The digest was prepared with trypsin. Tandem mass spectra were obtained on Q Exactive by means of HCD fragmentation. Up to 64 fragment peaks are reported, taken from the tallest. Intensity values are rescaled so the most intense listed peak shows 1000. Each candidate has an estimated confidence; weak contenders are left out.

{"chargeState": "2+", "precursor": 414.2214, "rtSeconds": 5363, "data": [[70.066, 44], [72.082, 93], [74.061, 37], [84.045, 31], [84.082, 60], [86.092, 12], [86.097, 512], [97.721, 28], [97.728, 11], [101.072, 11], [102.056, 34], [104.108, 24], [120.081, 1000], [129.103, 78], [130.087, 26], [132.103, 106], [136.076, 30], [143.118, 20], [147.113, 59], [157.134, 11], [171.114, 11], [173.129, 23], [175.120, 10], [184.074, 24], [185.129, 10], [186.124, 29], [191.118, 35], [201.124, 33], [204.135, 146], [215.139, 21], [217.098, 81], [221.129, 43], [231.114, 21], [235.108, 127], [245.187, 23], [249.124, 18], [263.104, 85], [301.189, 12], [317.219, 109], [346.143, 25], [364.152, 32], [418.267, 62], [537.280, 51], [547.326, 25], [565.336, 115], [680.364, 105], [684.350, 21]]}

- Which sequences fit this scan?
  FDFTLGK
ID confidence: 0.99

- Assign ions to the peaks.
  74.061 imm(T); 84.082 imm(K-NH3); 86.097 imm(L/I); 120.081 imm(F); 129.103 y1-H2O; 130.087 y1-NH3; 143.118 int. LG-CO; 147.113 y1; 171.114 int. LG; 186.124 y2-H2O; 201.124 y4-NH3(2+); 204.135 y2; 215.139 int. TL; 221.129 int. FT-CO; 231.114 int. FT-H2O; 235.108 a2; 249.124 int. FT; 263.104 b2; 317.219 y3; 346.143 int. DFT-H2O; 364.152 int. DFT; 418.267 y4; 547.326 y5-H2O; 565.336 y5; 680.364 y6

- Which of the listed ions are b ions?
  b2.

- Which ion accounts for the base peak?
  For m/z 120.081, the assignment is imm(F): the immonium ion of phenylalanine.

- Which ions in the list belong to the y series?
  y1, y2, y3, y4, y5 and y6.